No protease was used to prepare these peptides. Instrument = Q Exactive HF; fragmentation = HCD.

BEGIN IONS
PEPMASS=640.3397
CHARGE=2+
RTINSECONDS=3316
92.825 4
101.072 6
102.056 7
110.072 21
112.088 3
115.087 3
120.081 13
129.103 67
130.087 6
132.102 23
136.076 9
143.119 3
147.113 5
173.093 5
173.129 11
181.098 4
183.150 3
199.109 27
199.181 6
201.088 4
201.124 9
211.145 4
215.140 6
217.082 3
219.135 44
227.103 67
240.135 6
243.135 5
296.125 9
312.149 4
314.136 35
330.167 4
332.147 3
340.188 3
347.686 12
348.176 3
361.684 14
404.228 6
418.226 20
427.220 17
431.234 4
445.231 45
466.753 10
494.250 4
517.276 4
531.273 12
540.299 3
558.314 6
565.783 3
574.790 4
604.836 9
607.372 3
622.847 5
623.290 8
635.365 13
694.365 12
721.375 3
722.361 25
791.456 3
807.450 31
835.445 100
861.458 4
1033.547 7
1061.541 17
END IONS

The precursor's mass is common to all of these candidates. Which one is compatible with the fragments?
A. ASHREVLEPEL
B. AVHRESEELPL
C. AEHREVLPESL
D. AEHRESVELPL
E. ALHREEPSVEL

C.

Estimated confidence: secure
Peak identities:
132.102  y1
219.135  y2
348.176  y3
445.231  y4
558.314  y5
540.299  y9²⁺
201.088  b2
494.250  b4
623.290  b5
312.149  b5²⁺
722.361  b6
361.684  b6²⁺
835.445  b7
418.226  b7²⁺
466.753  b8²⁺
1061.541  b9
531.273  b9²⁺
574.790  b10²⁺
201.124  y2-H2O
330.167  y3-H2O
427.220  y4-H2O
565.783  b10-H2O²⁺
173.093  a2
694.365  a6
807.450  a7
1033.547  a9
183.150  internal LP-CO
199.109  internal PE-CO
211.145  internal LP
217.082  internal ES
227.103  internal PE
296.125  internal PES-H2O
314.136  internal PES
340.188  internal LPE
102.056  immonium E
110.072  immonium H
112.088  immonium R-NH3